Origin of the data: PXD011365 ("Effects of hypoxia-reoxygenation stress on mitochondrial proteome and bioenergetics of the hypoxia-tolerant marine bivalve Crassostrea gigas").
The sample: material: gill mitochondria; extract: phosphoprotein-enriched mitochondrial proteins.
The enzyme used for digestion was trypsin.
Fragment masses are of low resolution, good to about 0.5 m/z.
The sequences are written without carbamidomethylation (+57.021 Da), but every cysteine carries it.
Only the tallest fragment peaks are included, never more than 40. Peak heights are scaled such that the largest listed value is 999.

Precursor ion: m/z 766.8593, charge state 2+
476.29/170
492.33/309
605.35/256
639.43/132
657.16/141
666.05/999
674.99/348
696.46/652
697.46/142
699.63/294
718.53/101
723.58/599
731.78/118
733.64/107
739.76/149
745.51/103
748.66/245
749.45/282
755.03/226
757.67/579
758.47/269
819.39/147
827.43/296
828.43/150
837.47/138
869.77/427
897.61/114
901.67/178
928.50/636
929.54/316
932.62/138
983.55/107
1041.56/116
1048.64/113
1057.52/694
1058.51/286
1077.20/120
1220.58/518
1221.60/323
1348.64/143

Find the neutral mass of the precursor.
1531.704 Da, found by subtracting 1.00728 from the m/z and multiplying the difference by 2.

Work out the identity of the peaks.
476.29: b(4), 492.33: y(4), 605.35: b(5), 639.43: y(5), 674.99: y(11)²⁺, 696.46: y(6), 697.46: y(6) iso1, 723.58: y(12)²⁺, 757.67: p-H2O²⁺, 819.39: b(7)-H2O, 827.43: y(7), 828.43: y(7) iso1, 837.47: b(7), 928.50: y(8), 929.54: y(8) iso1, 1041.56: b(9), 1057.52: y(9), 1058.51: y(9) iso1, 1220.58: y(10), 1221.60: y(10) iso1, 1348.64: y(11)

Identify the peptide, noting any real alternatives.
SPQYETMGFTMLK
P(correct): 99%

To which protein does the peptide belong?
Cytosolic purine 5'-nucleotidase (CGI_10027233, K1RPJ3), residues 69 to 81 (not unique: other genes encoding it, 1).

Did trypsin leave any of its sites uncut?
Missed cleavages: none.

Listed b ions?
b4, b5, b7 and b9.